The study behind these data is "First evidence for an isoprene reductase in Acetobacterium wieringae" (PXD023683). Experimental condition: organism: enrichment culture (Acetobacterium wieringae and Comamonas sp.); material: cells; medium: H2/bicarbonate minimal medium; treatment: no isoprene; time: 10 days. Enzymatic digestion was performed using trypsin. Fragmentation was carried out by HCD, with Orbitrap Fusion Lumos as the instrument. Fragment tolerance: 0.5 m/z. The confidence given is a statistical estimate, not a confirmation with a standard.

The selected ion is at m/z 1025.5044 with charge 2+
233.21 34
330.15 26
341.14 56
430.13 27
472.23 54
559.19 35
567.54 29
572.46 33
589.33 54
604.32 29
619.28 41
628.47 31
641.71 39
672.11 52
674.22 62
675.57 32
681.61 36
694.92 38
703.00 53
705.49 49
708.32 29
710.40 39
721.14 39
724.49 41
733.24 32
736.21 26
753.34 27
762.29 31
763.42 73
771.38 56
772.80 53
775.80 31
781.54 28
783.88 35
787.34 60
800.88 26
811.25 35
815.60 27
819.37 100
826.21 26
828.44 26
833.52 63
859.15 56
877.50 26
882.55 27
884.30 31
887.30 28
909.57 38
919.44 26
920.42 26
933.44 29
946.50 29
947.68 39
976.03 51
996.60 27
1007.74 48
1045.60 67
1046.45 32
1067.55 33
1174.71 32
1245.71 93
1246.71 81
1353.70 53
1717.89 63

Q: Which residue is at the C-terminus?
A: Lysine (K).

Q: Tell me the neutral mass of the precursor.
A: Neutral mass = 2 × (m/z − 1.00728) = 2048.994 Da.

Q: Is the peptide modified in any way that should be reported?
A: No modifications to list.

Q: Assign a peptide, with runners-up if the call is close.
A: TMTPDQMAEVLATNGMLVK (0.99)

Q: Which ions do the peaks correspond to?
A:
mz,ion
762.29,y7
833.52,y8
946.50,y9
1045.60,y10
1174.71,y11
1245.71,y12
753.34,y14++
859.15,y16++
909.57,y17++
233.21,b2
674.22,b6
472.23,y4-H2O
815.60,y8-H2O
787.34,b7-H2O
1046.45,y10 13C
1246.71,y12 13C

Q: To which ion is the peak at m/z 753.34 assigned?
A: The annotation at m/z 753.34 is y14++, which stands for the last 14 residues (QMAEVLATNGMLVK), charge 2+.